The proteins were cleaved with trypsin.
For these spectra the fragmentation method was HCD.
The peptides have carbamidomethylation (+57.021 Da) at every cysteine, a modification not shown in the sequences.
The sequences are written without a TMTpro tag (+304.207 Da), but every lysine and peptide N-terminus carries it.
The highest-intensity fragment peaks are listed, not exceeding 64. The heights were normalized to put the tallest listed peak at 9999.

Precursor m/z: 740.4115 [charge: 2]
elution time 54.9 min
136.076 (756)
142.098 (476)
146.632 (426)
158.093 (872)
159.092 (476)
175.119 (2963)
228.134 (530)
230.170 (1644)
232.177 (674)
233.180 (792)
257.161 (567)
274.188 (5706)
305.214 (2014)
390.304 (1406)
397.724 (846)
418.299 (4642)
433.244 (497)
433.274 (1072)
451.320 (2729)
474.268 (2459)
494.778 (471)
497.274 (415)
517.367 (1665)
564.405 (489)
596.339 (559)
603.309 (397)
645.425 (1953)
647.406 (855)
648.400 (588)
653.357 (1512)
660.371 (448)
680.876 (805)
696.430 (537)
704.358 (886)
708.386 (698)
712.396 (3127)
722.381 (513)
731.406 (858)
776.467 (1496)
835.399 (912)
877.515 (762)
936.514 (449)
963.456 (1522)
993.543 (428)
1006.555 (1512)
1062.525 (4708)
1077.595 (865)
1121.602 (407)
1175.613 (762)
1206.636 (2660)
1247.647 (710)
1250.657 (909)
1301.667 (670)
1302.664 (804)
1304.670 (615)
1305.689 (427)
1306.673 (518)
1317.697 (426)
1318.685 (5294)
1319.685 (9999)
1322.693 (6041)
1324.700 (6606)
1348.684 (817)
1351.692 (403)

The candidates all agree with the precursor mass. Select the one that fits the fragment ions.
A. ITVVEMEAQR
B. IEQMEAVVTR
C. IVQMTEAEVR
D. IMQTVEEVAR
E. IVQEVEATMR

C = IVQMTEAEVR. b and y ions matched: 4 for A, 4 for B, 16 for C, 8 for D and 8 for E.

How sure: almost certain
Fragment annotation: 158.093 is y1-NH3 | 175.119 is y1 | 257.161 is y2-NH3 | 274.188 is y2 | 305.214 is intact tag | 390.304 is a1 | 418.299 is b1 | 474.268 is y4 | 517.367 is b2 | 603.309 is y5 | 645.425 is b3 | 704.358 is y6 | 731.406 is parent-H2O++ | 776.467 is b4 | 835.399 is y7 | 877.515 is b5 | 963.456 is y8 | 1006.555 is b6 | 1062.525 is y9 | 1077.595 is b7 | 1206.636 is b8